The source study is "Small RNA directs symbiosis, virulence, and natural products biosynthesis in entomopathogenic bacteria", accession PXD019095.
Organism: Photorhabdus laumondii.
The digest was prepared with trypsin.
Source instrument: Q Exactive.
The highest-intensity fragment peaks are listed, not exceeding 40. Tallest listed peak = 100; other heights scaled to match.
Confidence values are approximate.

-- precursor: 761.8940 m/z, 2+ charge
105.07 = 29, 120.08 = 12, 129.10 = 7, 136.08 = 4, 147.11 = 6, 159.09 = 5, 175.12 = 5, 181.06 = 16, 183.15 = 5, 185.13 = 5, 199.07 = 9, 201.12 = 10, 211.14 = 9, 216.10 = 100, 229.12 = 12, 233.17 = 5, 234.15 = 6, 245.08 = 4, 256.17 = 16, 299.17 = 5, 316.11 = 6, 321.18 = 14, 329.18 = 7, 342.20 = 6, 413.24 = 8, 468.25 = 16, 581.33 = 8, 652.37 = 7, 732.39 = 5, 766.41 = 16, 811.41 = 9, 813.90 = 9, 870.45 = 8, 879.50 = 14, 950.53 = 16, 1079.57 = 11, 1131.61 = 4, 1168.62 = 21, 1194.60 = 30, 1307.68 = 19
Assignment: SQIDEALNALFSSK - 0.99
Modified residues: none | Monoisotopic mass: 1521.7675 Da | Precursor error: +3.9 ppm | Intensity explained: 67% | Cleavages seen: 12 of 13 | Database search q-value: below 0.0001 | Protein match: Acetolactate synthase (GPY51_10075, A0A6L9JN64) | Protein's organism: Photorhabdus laumondii
Ion assignments: 120.08 imm(F), 129.10 y(1)-H2O, 147.11 y(1), 185.13 internal-AL, 199.07 b(2)-NH3, 201.12 internal-ID-CO, 216.10 b(2), 229.12 internal-ID, 234.15 y(2), 245.08 internal-DE, 299.17 internal-ALN, 316.11 internal-DEA, 321.18 y(3), 329.18 b(3), 468.25 y(4), 581.33 y(5), 652.37 y(6), 766.41 y(7), 879.50 y(8), 950.53 y(9), 1079.57 y(10), 1194.60 y(11), 1307.68 y(12)